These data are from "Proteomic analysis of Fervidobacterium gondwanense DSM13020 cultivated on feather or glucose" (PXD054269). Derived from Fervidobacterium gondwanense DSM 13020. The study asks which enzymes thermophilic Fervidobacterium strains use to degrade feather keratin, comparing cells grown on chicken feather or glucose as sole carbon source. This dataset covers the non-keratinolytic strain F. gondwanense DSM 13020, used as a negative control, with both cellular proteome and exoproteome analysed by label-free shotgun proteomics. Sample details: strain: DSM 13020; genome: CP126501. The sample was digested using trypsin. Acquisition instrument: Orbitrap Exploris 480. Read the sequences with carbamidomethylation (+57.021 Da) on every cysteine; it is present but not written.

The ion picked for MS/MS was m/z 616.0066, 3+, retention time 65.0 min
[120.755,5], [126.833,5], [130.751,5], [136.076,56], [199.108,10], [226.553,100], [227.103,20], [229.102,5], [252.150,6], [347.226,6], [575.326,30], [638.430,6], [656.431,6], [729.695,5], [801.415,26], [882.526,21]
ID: KLTIISPEYPEPMISK
Estimated probability: 90%
Modified residues: none
Elemental formula: C85H140N18O25S
Calculated monoisotopic mass: 1844.9958 Da
Error: +1.2 ppm
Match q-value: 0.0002
Source protein: Elongation factor G (SAMN02745226_00200, A0A1M7RV98)
Organism: Fervidobacterium gondwanense
Explained peaks: 136.08 (Imm-Y) | 199.11 (int(PE-CO)) | 227.10 (int(PE)) | 347.23 (y3) | 575.33 (y5) | 656.43 (b6) | 801.42 (y7) | 882.53 (b8)